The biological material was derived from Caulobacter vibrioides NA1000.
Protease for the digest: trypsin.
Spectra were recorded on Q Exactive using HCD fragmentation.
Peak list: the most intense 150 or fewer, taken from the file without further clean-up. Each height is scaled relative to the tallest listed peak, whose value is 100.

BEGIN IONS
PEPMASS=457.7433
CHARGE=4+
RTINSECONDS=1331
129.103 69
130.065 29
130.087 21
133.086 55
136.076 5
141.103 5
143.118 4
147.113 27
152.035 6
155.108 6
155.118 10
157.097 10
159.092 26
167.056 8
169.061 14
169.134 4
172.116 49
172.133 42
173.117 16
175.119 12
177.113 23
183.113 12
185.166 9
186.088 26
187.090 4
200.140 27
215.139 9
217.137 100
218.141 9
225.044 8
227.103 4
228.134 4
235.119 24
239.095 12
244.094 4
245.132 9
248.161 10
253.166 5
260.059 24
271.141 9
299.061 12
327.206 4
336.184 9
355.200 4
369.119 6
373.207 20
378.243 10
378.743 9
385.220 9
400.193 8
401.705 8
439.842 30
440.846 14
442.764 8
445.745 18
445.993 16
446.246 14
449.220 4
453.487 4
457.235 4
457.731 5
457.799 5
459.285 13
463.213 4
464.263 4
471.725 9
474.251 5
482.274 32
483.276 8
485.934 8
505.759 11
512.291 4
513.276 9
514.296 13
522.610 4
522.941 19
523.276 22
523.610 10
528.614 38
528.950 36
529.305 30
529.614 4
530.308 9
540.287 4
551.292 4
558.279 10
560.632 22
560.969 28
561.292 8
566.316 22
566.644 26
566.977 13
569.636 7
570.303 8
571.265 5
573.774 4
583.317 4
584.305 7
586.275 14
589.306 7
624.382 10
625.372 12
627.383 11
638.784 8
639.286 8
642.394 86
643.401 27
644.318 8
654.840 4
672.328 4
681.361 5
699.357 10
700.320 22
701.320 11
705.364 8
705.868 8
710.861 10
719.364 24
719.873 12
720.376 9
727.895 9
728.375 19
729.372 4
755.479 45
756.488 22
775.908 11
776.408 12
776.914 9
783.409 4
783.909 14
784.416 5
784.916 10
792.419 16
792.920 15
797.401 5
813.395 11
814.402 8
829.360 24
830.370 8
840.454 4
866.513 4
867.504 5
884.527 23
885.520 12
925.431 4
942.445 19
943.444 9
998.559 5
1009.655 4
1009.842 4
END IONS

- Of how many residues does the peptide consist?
  14 residues long.

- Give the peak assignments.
  y(1) +K: 147.113
y(3) +PE: 373.207
y(4) +R: 529.305
y(5) +I: 642.394
y(6) +L: 755.479
y(6)++: 378.243
y(7) +E: 884.527
y(7)++: 442.764
y(8) +N: 998.559
y(11)++ +RNW: 727.895
y(12)++ +E: 792.419
y(12)+++: 528.614
y(13)+++ +I: 566.316
b(2) +MI: 245.132
b(5) +ERN: 644.318
b(11)++: 728.375
b(13)+++ +PE: 561.292
y(1)-H2O: 129.103
y(1)-NH3: 130.087
y(3)-H2O: 355.200
y(5)-H2O: 624.382
y(5)-NH3: 625.372
y(7)-H2O: 866.513
y(7)-NH3: 867.504
y(9)-NH3++: 584.305
y(12)-H2O++: 783.409
y(12)-NH3++: 783.909
y(13)-NH3++: 840.454
a(2): 217.137
parent-NH3++++: 453.487
internal ERN: 400.193
internal RNW: 457.235
internal IERN: 513.276
internal ERNW: 586.275
imm W: 159.092
a(2) isotope: 218.141
y(6)++ isotope: 378.743
y(12)+++ isotope: 528.950
y(4) isotope: 530.308
y(5) isotope: 643.401
y(6) isotope: 756.488
y(12)-NH3++ isotope: 784.416
y(12)++ isotope: 792.920

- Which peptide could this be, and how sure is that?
  #1 MIERNWNELIRPEK [99%]

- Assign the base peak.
  m/z 217.137 corresponds to a(2), i.e. the first 2 residues (MI), charge 1+, minus CO.

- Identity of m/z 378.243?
  m/z 378.243 is assigned as y(6)++, that is, the last 6 residues (LIRPEK), charge 2+.

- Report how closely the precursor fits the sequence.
  Expected m/z 457.7438; deviation -1.1 ppm.

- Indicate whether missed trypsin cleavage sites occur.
  Missed after R4; count 1.